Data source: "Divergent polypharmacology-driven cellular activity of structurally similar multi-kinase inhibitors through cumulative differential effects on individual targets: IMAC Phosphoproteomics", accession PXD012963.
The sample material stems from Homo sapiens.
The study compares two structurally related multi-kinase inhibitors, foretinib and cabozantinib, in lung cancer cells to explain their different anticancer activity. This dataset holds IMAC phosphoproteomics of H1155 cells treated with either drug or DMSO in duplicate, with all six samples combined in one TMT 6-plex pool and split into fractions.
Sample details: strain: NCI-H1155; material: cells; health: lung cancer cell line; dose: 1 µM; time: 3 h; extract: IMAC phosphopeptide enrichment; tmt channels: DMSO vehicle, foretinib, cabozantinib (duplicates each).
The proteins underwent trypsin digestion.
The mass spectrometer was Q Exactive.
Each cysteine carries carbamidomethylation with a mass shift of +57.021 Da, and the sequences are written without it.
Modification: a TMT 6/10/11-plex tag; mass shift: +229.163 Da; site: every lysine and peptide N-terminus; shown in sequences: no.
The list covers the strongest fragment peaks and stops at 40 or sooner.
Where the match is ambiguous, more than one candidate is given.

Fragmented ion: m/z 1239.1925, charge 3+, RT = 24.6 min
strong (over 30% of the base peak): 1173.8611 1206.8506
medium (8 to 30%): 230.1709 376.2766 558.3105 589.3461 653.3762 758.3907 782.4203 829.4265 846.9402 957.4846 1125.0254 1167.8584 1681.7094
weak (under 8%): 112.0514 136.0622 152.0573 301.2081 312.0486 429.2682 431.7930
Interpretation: AQEAEAQS(+79.97)EDDDEDT(+79.97)EEEQGEEKEK 99%
Chemical formula: C135[13C]12H232N33[15N]3O71P2; Monoisotopic mass: 3714.5439 Da; Share of listed intensity explained: 37%; Cleavages seen: 12 of 24; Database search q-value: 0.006; Source protein: Nucleolar MIF4G domain-containing protein 1 (NOM1, Q5C9Z4); Organism: Homo sapiens; Order taken from the database: A4-E5, S8-T15, G20-E22, K23-E24
Fragment annotation: 230.1709 is intact tag | 301.2081 is b1 | 376.2766 is y1 | 429.2682 is b2 | 431.7930 is y3(2+) | 558.3105 is b3 | 589.3461 is y6(2+) | 653.3762 is y7(2+) | 758.3907 is b5 | 782.4203 is y9(2+) | 829.4265 is b6 | 846.9402 is y10(2+) | 957.4846 is b7